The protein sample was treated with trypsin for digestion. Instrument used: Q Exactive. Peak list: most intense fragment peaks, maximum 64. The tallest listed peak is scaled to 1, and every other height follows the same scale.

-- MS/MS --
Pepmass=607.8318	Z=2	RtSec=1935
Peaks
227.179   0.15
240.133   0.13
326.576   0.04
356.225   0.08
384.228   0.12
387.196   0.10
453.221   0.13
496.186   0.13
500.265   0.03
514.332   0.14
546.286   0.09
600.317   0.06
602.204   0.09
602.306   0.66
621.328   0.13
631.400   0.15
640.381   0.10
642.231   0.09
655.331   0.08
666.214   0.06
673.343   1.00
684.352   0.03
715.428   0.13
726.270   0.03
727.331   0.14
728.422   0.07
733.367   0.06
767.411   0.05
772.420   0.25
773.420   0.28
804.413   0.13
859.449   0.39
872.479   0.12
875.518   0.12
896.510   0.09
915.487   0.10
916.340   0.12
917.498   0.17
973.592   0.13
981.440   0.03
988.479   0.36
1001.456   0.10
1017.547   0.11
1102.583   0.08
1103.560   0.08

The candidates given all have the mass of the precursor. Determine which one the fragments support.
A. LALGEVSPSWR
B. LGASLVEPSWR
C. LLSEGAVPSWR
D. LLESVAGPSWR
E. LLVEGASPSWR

Best fit: D
Matches (b and y ions) = 0 for A, 1 for B, 4 for C, 7 for D and 2 for E.

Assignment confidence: 99%
Assignments:
227.179	b2
356.225	b3
602.306	y5
655.331	y6-H2O
673.343	y6
772.420	y7
859.449	y8
988.479	y9